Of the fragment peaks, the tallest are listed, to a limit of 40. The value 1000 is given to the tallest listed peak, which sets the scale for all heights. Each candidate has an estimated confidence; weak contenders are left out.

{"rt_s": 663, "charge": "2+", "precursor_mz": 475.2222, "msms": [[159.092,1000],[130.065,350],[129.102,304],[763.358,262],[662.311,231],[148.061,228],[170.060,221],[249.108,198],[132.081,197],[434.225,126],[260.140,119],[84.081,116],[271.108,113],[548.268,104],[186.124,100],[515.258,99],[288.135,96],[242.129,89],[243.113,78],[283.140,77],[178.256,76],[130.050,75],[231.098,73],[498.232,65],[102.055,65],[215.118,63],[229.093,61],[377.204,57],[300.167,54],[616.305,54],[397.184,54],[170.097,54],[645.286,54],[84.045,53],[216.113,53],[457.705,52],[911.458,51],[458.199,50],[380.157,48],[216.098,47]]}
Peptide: WTNNGKTE 0.99
Monoisotopic mass: 948.4301 Da
Error: -0.3 ppm
Intensity explained: 59%
Peak identities:
84.05 imm E-H2O
84.08 imm K-NH3
102.06 imm E
130.05 y1-H2O+
148.06 y1+
159.09 imm W
186.12 GK internal
216.10 TN internal
229.09 NN internal
231.10 y2-H2O+
249.11 y2+
260.14 a2+
288.14 b2+
300.17 NGK internal
377.20 y3+
434.23 y4+
548.27 y5+
645.29 y6-NH3+
662.31 y6+
763.36 y7+

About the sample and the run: The sample derives from Homo sapiens. The study examines how ACAD10 and ACAD11 metabolize 4-hydroxy fatty acids and how ACAD10 is internally cleaved during maturation. This dataset contains proteomic analysis of HA-tagged ACAD10 pulled down from HepG2 cells, used to map the internal cleavage site of ACAD10 by searching with trypsin or GluC (semi-specific) digestion settings. The sample: material: cell lysate affinity pull-down; extract: anti-HA pull-down. Peptides were produced with Glu-C as the protease. Instrument and fragmentation method: Orbitrap Fusion Lumos, HCD.